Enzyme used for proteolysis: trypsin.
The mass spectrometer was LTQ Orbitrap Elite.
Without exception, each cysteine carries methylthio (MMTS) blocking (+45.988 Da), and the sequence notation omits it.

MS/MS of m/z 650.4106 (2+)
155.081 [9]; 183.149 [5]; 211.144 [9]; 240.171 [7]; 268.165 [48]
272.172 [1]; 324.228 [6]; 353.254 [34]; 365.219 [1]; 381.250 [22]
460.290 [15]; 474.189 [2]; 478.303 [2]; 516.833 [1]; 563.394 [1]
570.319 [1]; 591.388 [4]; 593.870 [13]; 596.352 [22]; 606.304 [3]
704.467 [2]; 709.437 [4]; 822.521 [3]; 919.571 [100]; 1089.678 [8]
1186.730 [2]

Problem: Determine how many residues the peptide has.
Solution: It has 13 residues.

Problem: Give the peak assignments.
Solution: 155.081 internal PG, 183.149 a2, 211.144 b2, 240.171 a3, 268.165 b3, 272.172 y2, 324.228 internal IPL, 353.254 a4, 365.219 internal PGIP, 381.250 b4, 460.290 y9^2+, 478.303 b5, 516.833 y10^2+, 563.394 a6, 591.388 b6, 593.870 y12^2+, 596.352 y6, 704.467 b7, 709.437 y7, 822.521 y8, 919.571 y9, 1089.678 y11, 1186.730 y12

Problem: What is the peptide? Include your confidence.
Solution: IPGIPLLPGGIPR
Conf.: very high